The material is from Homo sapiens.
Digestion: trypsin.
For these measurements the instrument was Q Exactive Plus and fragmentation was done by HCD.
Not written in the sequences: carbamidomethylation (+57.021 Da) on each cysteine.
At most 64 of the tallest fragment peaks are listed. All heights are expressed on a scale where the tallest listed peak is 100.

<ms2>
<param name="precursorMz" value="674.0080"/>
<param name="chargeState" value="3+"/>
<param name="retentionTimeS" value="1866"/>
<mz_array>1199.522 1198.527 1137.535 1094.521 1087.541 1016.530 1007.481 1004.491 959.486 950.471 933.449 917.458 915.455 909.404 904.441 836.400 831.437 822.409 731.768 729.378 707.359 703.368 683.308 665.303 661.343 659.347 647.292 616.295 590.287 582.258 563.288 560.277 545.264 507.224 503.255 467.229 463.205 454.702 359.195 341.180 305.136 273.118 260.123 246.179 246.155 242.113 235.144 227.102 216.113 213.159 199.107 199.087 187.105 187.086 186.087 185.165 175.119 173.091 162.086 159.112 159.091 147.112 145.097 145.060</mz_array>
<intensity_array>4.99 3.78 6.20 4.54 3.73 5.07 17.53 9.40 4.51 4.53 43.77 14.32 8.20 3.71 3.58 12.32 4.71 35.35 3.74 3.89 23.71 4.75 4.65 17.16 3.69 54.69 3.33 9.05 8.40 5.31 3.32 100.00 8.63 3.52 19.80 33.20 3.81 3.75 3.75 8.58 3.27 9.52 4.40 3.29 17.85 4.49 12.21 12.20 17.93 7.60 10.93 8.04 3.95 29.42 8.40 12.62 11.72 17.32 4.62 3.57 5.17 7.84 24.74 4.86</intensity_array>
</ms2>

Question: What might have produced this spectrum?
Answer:
- TASVLSKDDVAPESGDTTVK (confident, 99%)

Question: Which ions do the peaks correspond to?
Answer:
y9: 933.45
y16-18^2: 822.41
y9^2: 467.23
a2: 145.10
y7: 707.36
b2: 173.09
b9: 917.46
y8: 836.40
y10: 1004.49
b4-18: 341.18
y9-18: 915.46
y1: 147.11
b10: 1016.53
b3-18: 242.11
b3: 260.12
b4: 359.20
b11: 1087.54
y2: 246.18